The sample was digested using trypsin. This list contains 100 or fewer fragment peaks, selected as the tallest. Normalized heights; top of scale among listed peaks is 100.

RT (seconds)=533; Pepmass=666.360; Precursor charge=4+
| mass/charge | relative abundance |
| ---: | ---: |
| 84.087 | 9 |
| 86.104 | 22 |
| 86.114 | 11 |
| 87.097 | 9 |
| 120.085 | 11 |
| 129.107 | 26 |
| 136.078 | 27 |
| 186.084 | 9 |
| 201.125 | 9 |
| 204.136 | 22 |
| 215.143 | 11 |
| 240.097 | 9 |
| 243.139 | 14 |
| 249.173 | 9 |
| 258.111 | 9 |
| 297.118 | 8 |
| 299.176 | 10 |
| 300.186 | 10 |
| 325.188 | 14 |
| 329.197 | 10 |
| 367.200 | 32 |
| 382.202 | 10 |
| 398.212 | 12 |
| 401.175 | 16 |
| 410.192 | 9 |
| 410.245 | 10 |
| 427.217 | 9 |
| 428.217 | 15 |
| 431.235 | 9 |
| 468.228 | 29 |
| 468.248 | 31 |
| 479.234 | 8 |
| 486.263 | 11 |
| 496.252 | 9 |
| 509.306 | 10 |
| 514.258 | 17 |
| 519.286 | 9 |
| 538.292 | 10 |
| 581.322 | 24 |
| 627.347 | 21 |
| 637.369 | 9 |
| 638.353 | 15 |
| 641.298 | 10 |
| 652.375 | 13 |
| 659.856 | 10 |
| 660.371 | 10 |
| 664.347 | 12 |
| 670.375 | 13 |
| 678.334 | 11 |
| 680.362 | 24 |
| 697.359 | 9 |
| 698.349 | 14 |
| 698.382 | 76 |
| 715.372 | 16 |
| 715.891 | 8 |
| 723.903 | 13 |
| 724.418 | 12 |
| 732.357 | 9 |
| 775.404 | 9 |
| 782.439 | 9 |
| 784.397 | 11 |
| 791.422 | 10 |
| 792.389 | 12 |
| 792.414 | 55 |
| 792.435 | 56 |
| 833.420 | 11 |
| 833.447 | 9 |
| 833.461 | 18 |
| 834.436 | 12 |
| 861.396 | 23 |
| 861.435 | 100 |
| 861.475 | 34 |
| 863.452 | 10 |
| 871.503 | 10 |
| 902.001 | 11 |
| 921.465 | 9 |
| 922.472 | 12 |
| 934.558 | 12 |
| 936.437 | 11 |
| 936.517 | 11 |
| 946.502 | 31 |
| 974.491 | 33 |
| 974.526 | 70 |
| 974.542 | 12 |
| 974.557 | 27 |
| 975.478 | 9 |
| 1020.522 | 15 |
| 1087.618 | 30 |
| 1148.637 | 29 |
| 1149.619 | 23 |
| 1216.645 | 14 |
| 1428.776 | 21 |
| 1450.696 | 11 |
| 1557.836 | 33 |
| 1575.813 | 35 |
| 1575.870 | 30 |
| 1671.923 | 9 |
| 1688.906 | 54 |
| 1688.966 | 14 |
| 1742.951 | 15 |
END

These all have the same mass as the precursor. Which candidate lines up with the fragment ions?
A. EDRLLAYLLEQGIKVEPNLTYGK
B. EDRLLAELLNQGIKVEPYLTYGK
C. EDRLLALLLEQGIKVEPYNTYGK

Best fit: A

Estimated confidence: 99%
Identified fragments: 861.435 b7, 698.382 b6, 974.526 b8, 792.435 y7, 1688.906 y15, 1575.813 y14, 1557.836 y14-H2O, 367.200 y3, 468.248 y4, 1087.618 b9, 1148.637 y10, 136.078 imm Y, 680.362 b6-H2O, 581.322 y5, 204.136 y2, 627.347 b5, 1428.776 y13-H2O, 514.258 b4, 401.175 b3, 1020.522 y9, 325.188 internal PNL, 1216.645 b10, 723.903 y13 2+, 664.347 b11-NH3 2+, 486.263 a4, 678.334 y6-NH3, 871.503 b15 2+, 496.252 b4-H2O, 775.404 y7-NH3, 431.235 b7 2+, 921.465 y8, 1671.923 y15-NH3, 833.447 a7